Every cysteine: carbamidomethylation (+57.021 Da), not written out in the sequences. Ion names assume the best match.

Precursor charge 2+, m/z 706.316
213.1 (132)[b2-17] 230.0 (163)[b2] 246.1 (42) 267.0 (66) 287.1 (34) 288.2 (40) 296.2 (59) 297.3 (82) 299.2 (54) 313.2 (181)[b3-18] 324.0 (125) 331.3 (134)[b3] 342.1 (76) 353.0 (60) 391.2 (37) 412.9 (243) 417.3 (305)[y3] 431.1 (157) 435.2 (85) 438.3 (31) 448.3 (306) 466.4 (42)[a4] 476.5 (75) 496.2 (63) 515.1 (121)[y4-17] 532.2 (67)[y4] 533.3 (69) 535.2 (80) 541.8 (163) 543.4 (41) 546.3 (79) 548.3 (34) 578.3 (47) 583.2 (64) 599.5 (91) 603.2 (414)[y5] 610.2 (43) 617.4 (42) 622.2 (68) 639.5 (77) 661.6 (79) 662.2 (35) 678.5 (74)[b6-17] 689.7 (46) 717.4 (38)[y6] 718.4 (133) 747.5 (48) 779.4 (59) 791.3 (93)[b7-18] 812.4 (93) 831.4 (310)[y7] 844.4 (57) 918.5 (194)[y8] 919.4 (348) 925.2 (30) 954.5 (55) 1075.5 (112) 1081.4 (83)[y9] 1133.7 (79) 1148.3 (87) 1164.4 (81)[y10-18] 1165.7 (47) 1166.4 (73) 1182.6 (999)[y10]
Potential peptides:
1) TQTYSNNADNQR (0.99)
Modified residues: none | Molecular formula: C55H86N20O24 | Matched intensity: 47% | Bonds covered: 8 of 11 | Protein match: Heat shock 70 kDa protein (CGC20_5105, A0A3S7WZX1) | Location: 426-437 | Residues whose order the peaks leave open: T1-Q2, N10-R12

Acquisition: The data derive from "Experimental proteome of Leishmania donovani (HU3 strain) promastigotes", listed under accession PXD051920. The analysed material came from Leishmania donovani. Sample details: strain: HU3; material: promastigote cells; time: mid-logarithmic growth phase; medium: RPMI with 10% fetal bovine serum and hemin. The proteins had been digested by trypsin. Analysis was carried out on LTQ Orbitrap Velos. Fragment masses are of low resolution, good to about 0.5 m/z.